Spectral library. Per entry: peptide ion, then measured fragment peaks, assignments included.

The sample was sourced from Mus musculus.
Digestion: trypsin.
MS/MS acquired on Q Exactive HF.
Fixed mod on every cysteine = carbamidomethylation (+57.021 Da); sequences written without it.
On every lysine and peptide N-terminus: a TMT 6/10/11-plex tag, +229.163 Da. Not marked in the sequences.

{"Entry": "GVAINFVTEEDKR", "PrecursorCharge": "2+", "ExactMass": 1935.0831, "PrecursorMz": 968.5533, "x": [110.072, 120.081, 136.076, 173.150, 175.119, 175.157, 176.160, 186.153, 188.160, 230.170, 259.197, 287.192, 358.265, 376.276, 386.260, 429.303, 442.250, 457.298, 472.345, 489.250, 490.354, 515.351, 522.277, 532.378, 542.390, 570.382, 630.380, 647.405, 656.430, 670.363, 684.426, 691.310, 776.448, 785.389, 790.378, 803.499, 831.494, 870.477, 890.499, 898.473, 905.485, 930.564, 938.535, 939.036, 946.508, 960.041, 960.541, 989.507, 1006.539, 1105.609, 1252.676, 1253.677, 1349.693, 1366.721, 1404.723, 1405.726, 1479.800, 1480.807, 1550.841, 1551.841, 1707.939, 1761.947, 1778.969, 1779.972], "I": [9.1, 3.6, 7.3, 5.4, 21.2, 3.2, 5.2, 4.8, 9.4, 88.7, 8.9, 39.2, 37.7, 14.3, 51.1, 14.2, 8.4, 71.0, 10.8, 4.3, 3.1, 25.2, 4.9, 100.0, 9.8, 21.4, 4.5, 10.1, 4.3, 7.7, 31.3, 6.1, 6.9, 39.7, 4.6, 7.3, 17.0, 2.9, 4.9, 4.9, 4.0, 7.6, 3.6, 5.6, 3.1, 7.1, 10.2, 3.2, 6.6, 5.8, 5.2, 5.7, 4.4, 8.2, 6.4, 8.2, 3.0, 4.1, 5.1, 7.4, 3.3, 4.9, 10.0, 12.8], "assignment": ["", "imm F", "", "", "y1", "", "", "", "", "tag ion", "a1", "b1", "a2", "", "b2", "a3", "", "b3", "", "", "", "y2-NH3", "", "y2", "a4", "b4", "y3-NH3", "y3", "a5", "", "b5", "", "y4", "", "", "a6", "b6", "", "", "", "y5", "b7", "", "", "", "precursor-NH3(2+)", "precursor-NH3(2+) 13C", "y6-NH3", "y6", "y7", "y8", "y8 13C", "y9-NH3", "y9", "b11", "b11 13C", "y10", "y10 13C", "y11", "y11 13C", "", "", "", ""]}
Probability correct: 99%

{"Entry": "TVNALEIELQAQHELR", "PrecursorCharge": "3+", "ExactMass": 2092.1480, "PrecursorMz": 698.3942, "x": [101.072, 102.056, 110.072, 120.081, 136.076, 155.082, 158.093, 169.134, 170.081, 175.119, 197.129, 198.077, 215.139, 225.123, 230.171, 242.150, 243.134, 249.099, 254.150, 267.097, 267.110, 285.109, 288.203, 308.187, 331.218, 338.135, 356.145, 376.276, 417.246, 421.172, 430.287, 439.183, 447.314, 457.195, 466.206, 475.345, 537.279, 544.330, 554.305, 577.236, 587.373, 588.430, 615.368, 661.446, 682.365, 687.386, 700.456, 728.452, 753.403, 784.551, 816.431, 829.499, 841.572, 857.494, 864.437, 881.461, 940.640, 947.474, 970.582, 994.545, 1099.623, 1106.572, 1123.587, 1236.671], "I": [9.9, 24.7, 26.4, 13.1, 9.7, 6.1, 6.5, 7.3, 11.2, 24.6, 15.4, 20.5, 17.0, 5.9, 43.1, 5.7, 13.6, 10.5, 7.9, 29.0, 5.6, 12.9, 23.2, 6.6, 13.0, 20.6, 5.3, 45.2, 10.2, 14.5, 18.5, 35.4, 18.3, 5.3, 5.2, 26.4, 6.5, 58.5, 14.6, 5.1, 22.6, 20.4, 100.0, 6.3, 9.9, 6.6, 8.7, 45.0, 26.2, 18.0, 18.2, 10.3, 28.9, 80.9, 7.9, 18.1, 5.1, 5.5, 8.3, 20.8, 8.8, 5.3, 15.4, 5.8], "assignment": ["imm Q", "imm E", "imm H", "", "", "", "y1-NH3", "", "", "y1", "", "", "LE-CO internal", "LE-H2O internal", "tag ion", "LQ internal", "LE internal", "HE-H2O internal", "", "", "HE internal", "", "y2", "", "b1", "", "", "", "y3", "", "b2", "", "", "", "AQHE internal", "", "y4-NH3", "b3", "y4", "", "a4", "", "b4", "", "y5", "", "a5", "b5", "y6", "", "", "a6", "", "b6", "y7-NH3", "y7", "", "", "b7", "y8", "b8", "", "y9", "y10"]}
Probability correct: 99%

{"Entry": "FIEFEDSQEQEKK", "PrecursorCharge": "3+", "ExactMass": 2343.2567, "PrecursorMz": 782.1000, "x": [101.072, 102.056, 110.072, 120.081, 136.076, 155.126, 156.123, 159.133, 173.150, 175.119, 175.157, 176.160, 186.153, 188.160, 216.099, 219.113, 229.167, 230.171, 233.165, 243.134, 249.124, 349.244, 367.271, 376.276, 377.239, 392.146, 462.328, 487.309, 490.324, 495.821, 560.341, 575.409, 576.407, 579.418, 591.373, 619.366, 659.383, 667.391, 667.889, 707.461, 725.404, 733.536, 738.440, 766.436, 833.510, 862.573, 863.460, 895.479, 927.980, 973.613, 984.520, 990.633, 1010.506, 1085.059, 1093.574, 1094.078, 1094.578, 1097.536, 1114.567, 1119.680, 1176.642, 1177.644, 1225.593, 1354.638], "I": [4.2, 5.2, 7.7, 13.4, 5.2, 2.5, 2.0, 2.9, 5.7, 5.3, 3.7, 7.6, 5.4, 8.6, 2.2, 2.3, 3.6, 100.0, 2.6, 4.4, 2.4, 15.1, 5.5, 23.2, 32.8, 2.6, 5.6, 3.2, 15.7, 5.1, 2.9, 3.0, 5.1, 2.3, 4.1, 26.0, 2.0, 2.6, 9.8, 2.1, 4.0, 7.6, 2.8, 8.9, 2.2, 3.4, 2.3, 7.3, 2.2, 2.1, 3.2, 2.8, 16.7, 2.2, 2.9, 4.4, 7.5, 3.0, 2.2, 3.4, 2.4, 4.2, 2.8, 2.8], "assignment": ["imm Q", "imm E", "", "imm F", "", "", "", "", "", "", "", "", "", "", "SQ internal", "", "", "tag ion", "", "IE internal", "", "a1", "y2(2+)", "y1", "b1", "FED internal", "a2", "y4-NH3(2+)", "b2", "y4(2+)", "y5(2+)", "", "", "", "a3", "b3", "", "", "y7(2+)", "", "y8(2+)", "y2", "a4", "b4", "", "y3", "y10(2+)", "b5", "y11(2+)", "y4-NH3", "y12(2+)", "y4", "b6", "", "", "", "", "b7", "", "y5", "", "", "b8", "b9"]}
Probability correct: 90%

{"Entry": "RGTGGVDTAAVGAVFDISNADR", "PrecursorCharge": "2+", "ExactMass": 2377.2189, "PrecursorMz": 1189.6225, "x": [112.087, 116.071, 158.093, 175.119, 202.082, 228.135, 230.170, 255.109, 273.119, 290.146, 344.157, 344.249, 361.183, 362.169, 369.245, 386.271, 426.266, 436.743, 458.199, 475.226, 522.786, 527.315, 558.304, 562.258, 607.839, 636.350, 641.359, 657.331, 658.321, 671.868, 675.343, 712.432, 721.402, 721.904, 729.458, 740.426, 757.455, 774.480, 790.369, 800.495, 852.451, 852.951, 855.454, 872.480, 937.437, 956.505, 1027.538, 1087.610, 1098.576, 1115.604, 1159.597, 1164.566, 1168.109, 1172.601, 1180.613, 1181.110, 1186.677, 1197.649, 1413.804, 1506.756, 1507.759, 1703.894, 1704.895, 2205.115], "I": [9.5, 8.5, 14.3, 100.0, 5.3, 5.8, 22.7, 4.2, 12.0, 5.3, 5.3, 30.6, 6.2, 4.7, 7.4, 18.1, 4.3, 6.5, 9.0, 5.3, 6.9, 4.4, 13.1, 9.7, 6.0, 15.0, 8.8, 7.2, 4.2, 12.8, 92.3, 6.1, 4.4, 4.6, 6.9, 6.0, 5.4, 6.2, 4.6, 12.2, 10.8, 13.2, 26.7, 64.8, 4.2, 4.5, 6.6, 4.7, 8.7, 6.1, 4.2, 6.8, 6.4, 5.5, 5.0, 17.0, 5.8, 4.5, 5.1, 17.5, 20.2, 13.0, 16.7, 5.3], "assignment": ["imm R-NH3", "", "y1-NH3", "y1", "SN internal", "AVG internal", "tag ion", "", "y2-NH3", "y2", "y3-NH3", "", "y3", "VFD internal", "", "b1", "b2-NH3", "", "y4-NH3", "y4", "", "b3-NH3", "", "y5", "b11(2+)", "b12(2+)", "b5-NH3", "y6-H2O", "y6-NH3", "b13(2+)", "y6", "", "b14(2+)", "b14(2+) 13C", "a6", "b6-NH3", "b6", "", "y7", "", "b16(2+)", "b16(2+) 13C", "b7-NH3", "b7", "y8", "b8-NH3", "b9-NH3", "a10", "b10-NH3", "b10", "", "y11", "", "", "precursor-H2O(2+)", "precursor-NH3(2+)", "", "b11-NH3", "", "y15", "y15 13C", "b16", "b16 13C", ""]}
Probability correct: 99%

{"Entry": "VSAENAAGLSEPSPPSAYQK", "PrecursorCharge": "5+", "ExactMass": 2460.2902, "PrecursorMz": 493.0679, "x": [101.072, 102.056, 110.072, 119.049, 120.081, 136.076, 143.118, 157.098, 158.093, 167.082, 171.113, 175.119, 183.149, 185.092, 195.077, 199.072, 217.083, 226.083, 230.171, 238.119, 240.135, 255.109, 264.135, 282.145, 283.105, 301.244, 308.679, 325.188, 329.239, 335.171, 353.183, 365.701, 376.276, 398.260, 401.219, 416.271, 433.298, 459.313, 461.765, 475.346, 477.323, 487.308, 504.335, 510.291, 550.342, 560.287, 584.398, 588.357, 590.408, 600.332, 606.015, 616.352, 664.849, 667.399, 702.403, 730.395, 738.437, 801.434, 825.467, 827.491, 829.500, 872.473, 922.525, 929.492], "I": [9.5, 31.8, 11.0, 9.2, 8.5, 89.4, 14.1, 13.6, 8.5, 11.9, 7.6, 15.1, 13.9, 14.6, 6.0, 9.1, 7.4, 7.5, 76.6, 7.7, 8.8, 10.6, 14.6, 9.0, 17.1, 8.1, 4.1, 6.0, 16.5, 6.2, 12.1, 10.7, 100.0, 7.5, 10.1, 22.3, 8.5, 9.2, 11.4, 6.9, 19.4, 78.5, 43.8, 34.8, 16.1, 10.8, 8.0, 10.8, 14.5, 7.0, 8.3, 44.7, 9.8, 17.8, 6.2, 53.2, 4.0, 14.4, 10.3, 8.9, 9.6, 7.7, 13.5, 17.4], "assignment": ["imm Q", "imm E", "", "", "", "imm Y", "GL-CO internal", "PS-CO internal", "", "PS-H2O internal", "GL internal", "", "", "PS internal", "", "SE-H2O internal", "SE internal", "", "tag ion", "", "", "", "PSP-H2O internal", "PSP internal", "", "a1", "", "", "b1", "", "PPSA internal", "", "y1", "b2-H2O", "", "b2", "", "a3", "y6(2+)", "", "", "b3", "y2", "y7(2+)", "", "", "", "a4", "", "", "", "b4", "", "y3", "a5", "b5", "y4", "b6", "y5", "", "", "b7", "y6", "b8"]}
Probability correct: 99%